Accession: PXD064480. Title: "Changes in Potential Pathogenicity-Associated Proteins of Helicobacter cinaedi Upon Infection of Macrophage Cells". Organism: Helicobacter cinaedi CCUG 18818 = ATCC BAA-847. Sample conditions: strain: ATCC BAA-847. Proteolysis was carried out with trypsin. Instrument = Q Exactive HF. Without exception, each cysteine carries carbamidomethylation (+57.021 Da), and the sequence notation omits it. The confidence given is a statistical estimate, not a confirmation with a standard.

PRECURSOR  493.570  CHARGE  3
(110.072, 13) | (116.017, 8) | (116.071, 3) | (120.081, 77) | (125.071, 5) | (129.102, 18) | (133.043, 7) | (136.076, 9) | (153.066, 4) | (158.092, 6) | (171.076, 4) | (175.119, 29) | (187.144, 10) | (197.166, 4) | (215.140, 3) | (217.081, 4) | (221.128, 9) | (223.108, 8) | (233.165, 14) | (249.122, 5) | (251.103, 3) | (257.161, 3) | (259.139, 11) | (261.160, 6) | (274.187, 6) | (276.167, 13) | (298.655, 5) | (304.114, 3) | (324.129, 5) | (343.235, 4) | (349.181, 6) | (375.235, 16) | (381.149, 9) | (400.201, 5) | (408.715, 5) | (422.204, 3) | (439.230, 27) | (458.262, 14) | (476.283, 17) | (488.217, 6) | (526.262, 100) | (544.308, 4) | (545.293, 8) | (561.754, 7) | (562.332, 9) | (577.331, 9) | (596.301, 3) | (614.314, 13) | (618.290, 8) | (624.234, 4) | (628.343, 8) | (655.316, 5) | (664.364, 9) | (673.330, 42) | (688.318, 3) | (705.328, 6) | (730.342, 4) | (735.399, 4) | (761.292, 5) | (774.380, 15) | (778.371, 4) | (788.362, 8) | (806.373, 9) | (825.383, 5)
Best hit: KLTDSCTFSYTR
Reliability: secure, 99%
Mods: only the fixed ones
Share of listed intensity explained: 63%
Cleavages seen: 9 of 11
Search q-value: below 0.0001
Source protein: UTP--glucose-1-phosphate uridylyltransferase (galU, A0AAI8ML76)
Residues: 90-101
Annotated peaks:
m/z 175.119: y1
m/z 276.167: y2
m/z 439.230: y3
m/z 526.262: y4
m/z 673.330: y5
m/z 774.380: y6
m/z 343.235: b3
m/z 458.262: b4
m/z 545.293: b5
m/z 705.328: b6
m/z 806.373: b7
m/z 158.092: y1-NH3
m/z 259.139: y2-NH3
m/z 422.204: y3-NH3
m/z 655.316: y5-H2O
m/z 788.362: b7-H2O
m/z 187.144: int(LT-CO)
m/z 215.140: int(LT)
m/z 217.081: int(TD)
m/z 221.128: int(TF-CO)
m/z 223.108: int(SY-CO)
m/z 249.122: int(TF)
m/z 251.103: int(SY)
m/z 304.114: int(TDS)
m/z 120.081: immonium F
m/z 133.043: immonium C(cam)
m/z 136.076: immonium Y